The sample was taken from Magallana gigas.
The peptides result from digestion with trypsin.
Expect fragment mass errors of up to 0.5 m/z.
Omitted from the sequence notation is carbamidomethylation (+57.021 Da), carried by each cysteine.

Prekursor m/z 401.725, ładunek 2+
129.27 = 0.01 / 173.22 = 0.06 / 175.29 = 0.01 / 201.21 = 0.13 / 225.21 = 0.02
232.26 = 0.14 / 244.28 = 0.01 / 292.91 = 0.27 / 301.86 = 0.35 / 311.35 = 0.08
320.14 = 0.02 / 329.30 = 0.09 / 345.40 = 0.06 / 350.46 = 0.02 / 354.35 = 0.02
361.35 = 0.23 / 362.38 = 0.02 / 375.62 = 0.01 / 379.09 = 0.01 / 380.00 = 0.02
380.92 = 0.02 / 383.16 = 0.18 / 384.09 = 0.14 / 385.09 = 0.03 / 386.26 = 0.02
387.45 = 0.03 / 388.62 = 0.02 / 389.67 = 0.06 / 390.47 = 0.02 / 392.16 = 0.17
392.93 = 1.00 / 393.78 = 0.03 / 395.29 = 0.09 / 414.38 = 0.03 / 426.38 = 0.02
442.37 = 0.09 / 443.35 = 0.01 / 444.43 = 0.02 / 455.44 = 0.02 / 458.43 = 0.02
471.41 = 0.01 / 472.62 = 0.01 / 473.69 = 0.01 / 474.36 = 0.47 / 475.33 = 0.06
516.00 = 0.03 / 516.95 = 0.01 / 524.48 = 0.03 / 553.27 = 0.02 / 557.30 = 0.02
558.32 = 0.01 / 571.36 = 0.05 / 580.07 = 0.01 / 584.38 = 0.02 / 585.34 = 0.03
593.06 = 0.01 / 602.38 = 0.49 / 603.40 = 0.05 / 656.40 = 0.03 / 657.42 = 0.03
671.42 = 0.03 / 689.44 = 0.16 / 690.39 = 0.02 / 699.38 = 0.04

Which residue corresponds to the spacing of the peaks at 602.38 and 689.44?
Here the gap is 87.06, a match for serine (S) with its residue mass of 87.03.

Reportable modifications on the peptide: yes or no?
Negative.

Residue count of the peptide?
The peptide is 7 residues long.

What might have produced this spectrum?
LSQIEGR
Confidence: secure

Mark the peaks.
y2 = 232.26; y3 = 361.35; y4 = 474.36; y5 = 602.38; y5(2+) = 301.86; y6 = 689.44; y6(2+) = 345.40; b2 = 201.21; b3 = 329.30; b4 = 442.37; b5 = 571.36; y5-NH3 = 585.34; y5-H2O(2+) = 292.91; y6-H2O = 671.42; b3-H2O = 311.35; a2 = 173.22; a4 = 414.38; precursor-H2O(2+) = 392.93; y3 M+1 = 362.38; b4 M+1 = 443.35; y4 M+1 = 475.33; y5 M+1 = 603.40; y6 M+1 = 690.39

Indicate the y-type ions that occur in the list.
y2, y3, y4, y5 and y6.

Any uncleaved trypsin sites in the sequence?
Missed sites: 0.

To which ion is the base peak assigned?
The annotation at m/z 392.93 is precursor-H2O(2+), which stands for the whole peptide after loss of water.

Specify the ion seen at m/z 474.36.
Peak m/z 474.36 -> y4: the last 4 residues (IEGR), charge 1+.